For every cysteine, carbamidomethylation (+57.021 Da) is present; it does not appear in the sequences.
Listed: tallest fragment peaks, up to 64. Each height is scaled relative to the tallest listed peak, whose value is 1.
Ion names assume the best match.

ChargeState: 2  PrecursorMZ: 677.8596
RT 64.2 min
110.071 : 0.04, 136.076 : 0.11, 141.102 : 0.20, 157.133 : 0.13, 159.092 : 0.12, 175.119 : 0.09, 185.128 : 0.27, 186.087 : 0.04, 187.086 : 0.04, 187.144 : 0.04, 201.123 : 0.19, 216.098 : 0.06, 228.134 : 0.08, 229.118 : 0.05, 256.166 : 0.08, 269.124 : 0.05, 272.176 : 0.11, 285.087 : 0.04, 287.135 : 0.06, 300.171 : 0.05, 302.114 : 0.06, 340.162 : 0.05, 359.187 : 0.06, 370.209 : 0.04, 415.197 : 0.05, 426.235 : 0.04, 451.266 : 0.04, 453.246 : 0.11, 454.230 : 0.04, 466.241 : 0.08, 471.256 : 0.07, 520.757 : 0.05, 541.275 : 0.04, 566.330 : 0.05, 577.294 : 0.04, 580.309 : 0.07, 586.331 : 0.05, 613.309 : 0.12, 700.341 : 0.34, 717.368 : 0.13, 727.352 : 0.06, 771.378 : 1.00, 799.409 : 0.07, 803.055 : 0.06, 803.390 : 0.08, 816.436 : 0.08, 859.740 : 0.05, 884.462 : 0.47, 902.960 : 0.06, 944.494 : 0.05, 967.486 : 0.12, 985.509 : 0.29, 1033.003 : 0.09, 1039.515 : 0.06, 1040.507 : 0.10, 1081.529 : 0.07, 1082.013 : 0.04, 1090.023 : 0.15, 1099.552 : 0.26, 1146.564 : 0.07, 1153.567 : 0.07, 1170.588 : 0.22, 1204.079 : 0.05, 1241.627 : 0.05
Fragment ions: 175.119 is y1, 466.241 is y4, 613.309 is y5, 700.341 is y6, 771.378 is y7, 884.462 is y8, 985.509 is y9, 1099.552 is y10, 1170.588 is y11, 1241.627 is y12, 185.128 is b2, 256.166 is b3, 370.209 is b4, 471.256 is b5, 541.275 is y10-18^2+, 1153.567 is y11-17, 453.246 is b5-18, 454.230 is b5-17, 566.330 is b6-18, 157.133 is a2, 186.087 is int. AN, 216.098 is int. NT, 269.124 is int. ANT-18, 287.135 is int. ANT
Matches:
- LAANTIASFSGFR, probability 99%
Modifications: none | Elemental formula: C61H95N17O18 | Calculated mass: 1353.7041 Da | Precursor error: +0.4 ppm | Bond coverage: 10 of 12 | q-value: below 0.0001 | Source protein: Transmembrane protein 200A (TMEM200A, Q86VY9) | Order taken from the database: S10-F12

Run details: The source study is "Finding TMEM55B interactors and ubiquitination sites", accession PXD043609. This one is from Homo sapiens. Recorded for this sample: strain: U2OS; material: cells; genotype: overexpression of TMEM55B-GFP; extract: GFP immunoprecipitation, gel bands. The protease used was trypsin. For these measurements the instrument was Orbitrap Fusion Lumos and fragmentation was done by HCD.